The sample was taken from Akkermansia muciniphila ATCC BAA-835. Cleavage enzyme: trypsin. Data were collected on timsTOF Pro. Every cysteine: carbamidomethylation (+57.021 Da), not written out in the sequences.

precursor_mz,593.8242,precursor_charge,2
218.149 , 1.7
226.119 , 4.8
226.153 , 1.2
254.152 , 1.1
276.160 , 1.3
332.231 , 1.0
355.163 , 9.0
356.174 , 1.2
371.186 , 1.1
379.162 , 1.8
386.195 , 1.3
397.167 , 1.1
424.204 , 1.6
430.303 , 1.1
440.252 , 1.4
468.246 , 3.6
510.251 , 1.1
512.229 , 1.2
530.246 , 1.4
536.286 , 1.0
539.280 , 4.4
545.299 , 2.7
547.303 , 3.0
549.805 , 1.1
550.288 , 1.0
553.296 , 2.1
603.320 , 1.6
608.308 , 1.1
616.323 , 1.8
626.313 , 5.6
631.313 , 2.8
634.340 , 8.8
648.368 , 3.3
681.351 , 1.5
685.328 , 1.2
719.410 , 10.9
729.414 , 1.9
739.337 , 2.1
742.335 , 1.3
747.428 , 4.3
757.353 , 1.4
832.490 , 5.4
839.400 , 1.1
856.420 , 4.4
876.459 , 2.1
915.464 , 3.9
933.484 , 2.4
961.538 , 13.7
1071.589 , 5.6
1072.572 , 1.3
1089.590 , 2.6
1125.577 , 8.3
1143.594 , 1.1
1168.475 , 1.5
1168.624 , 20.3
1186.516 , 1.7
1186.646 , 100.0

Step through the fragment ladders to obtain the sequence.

The neutral mass calculated from the precursor m/z 593.8242 and charge 2+ is 1185.634 Da.

The y ions, taken from the C-terminus, build up from water plus a proton (19.018):
y2 218.149: +199.131 = possibly A + K
y4 430.303: +212.154 = possibly L/I + V
y6 648.368: +218.065 = possibly A + M(+15.99), or M + S
y7 719.410: +71.042 = A
y8 832.490: +113.080 = L/I
y9 961.538: +129.048 = E
y10 1089.590: +128.052 = Q
MH+ - last y ion: 97.05 = P

b ions in order from the N-terminus, measured from a proton (1.007):
b2 226.119: +225.112 = possibly P + Q
b3 355.163: +129.044 = E
b4 468.246: +113.083 = L/I
b5 539.280: +71.034 = A
b6 626.313: +87.033 = S
b7 757.353: +131.040 = M
b8 856.420: +99.067 = V
Subtracting water and the last b ion from MH+: 312.21 = tentatively R + R

Given the precursor mass, the b ion at 856.420 and the y ion at 218.149 break bonds that are 113.08 apart: L/I

Result: PQELASMVL{199.131}, incomplete where a mass is shown. Mass does not tell L from I, so L stands for either.

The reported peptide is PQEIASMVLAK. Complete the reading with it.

199.131 = AK (calculated 199.132)
Calculated mass 1185.643 Da; observed 1185.634 Da.

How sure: firm, 99%
Identified fragments: 218.15 -> y2, 226.12 -> b2, 355.16 -> b3, 430.30 -> y4, 440.25 -> a4, 468.25 -> b4, 539.28 -> b5, 545.30 -> y10²⁺, 608.31 -> b6-H2O, 626.31 -> b6, 648.37 -> y6, 719.41 -> y7, 739.34 -> b7-H2O, 757.35 -> b7, 832.49 -> y8, 839.40 -> b8-NH3, 856.42 -> b8, 961.54 -> y9, 1071.59 -> y10-H2O, 1072.57 -> y10-NH3, 1089.59 -> y10, 1186.65 -> precursor